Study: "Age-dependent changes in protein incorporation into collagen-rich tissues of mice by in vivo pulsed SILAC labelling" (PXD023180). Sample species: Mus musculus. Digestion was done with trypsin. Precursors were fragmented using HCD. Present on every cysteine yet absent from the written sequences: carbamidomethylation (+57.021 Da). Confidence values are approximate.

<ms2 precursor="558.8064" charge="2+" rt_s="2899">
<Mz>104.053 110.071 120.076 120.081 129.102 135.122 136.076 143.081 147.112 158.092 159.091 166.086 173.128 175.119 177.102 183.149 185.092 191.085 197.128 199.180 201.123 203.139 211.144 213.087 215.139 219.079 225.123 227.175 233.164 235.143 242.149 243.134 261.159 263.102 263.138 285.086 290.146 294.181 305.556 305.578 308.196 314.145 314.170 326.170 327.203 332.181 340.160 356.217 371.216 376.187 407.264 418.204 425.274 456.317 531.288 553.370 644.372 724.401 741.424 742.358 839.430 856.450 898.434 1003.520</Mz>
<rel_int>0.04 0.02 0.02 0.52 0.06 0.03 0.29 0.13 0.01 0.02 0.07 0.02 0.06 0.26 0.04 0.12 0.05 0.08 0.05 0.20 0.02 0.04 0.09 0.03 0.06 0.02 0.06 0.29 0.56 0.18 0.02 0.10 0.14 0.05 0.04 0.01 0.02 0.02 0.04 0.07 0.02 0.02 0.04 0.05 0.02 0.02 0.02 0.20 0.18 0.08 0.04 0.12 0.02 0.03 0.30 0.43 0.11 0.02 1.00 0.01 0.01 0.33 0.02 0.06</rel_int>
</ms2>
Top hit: LFDPIIQDR
Confidence: near certain
PTMs: none; Elemental formula: C51H81N13O15; Theoretical neutral mass: 1115.5975 Da; Cleavages seen: 8 of 8; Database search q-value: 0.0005; Protein: Creatine kinase M-type (Ckm, P07310); Position in protein: 88-96; Order taken from the database: none
Fragment ions: immonium F at 120.081 | y1-17 at 158.092 | y1 at 175.119 | int(PI-28) at 183.149 | int(DP-28) at 185.092 | int(II-28) at 199.180 | int(PI) at 211.144 | int(DP) at 213.087 | int(II) at 227.175 | a2 at 233.164 | int(IQ) at 242.149 | b2 at 261.159 | int(FD) at 263.102 | y2 at 290.146 | int(DPI) at 326.170 | y6^2+ at 371.216 | b3 at 376.187 | y3 at 418.204 | y4 at 531.288 | y5 at 644.372 | y6-17 at 724.401 | y6 at 741.424 | y7-17 at 839.430 | y7 at 856.450 | y8 at 1003.520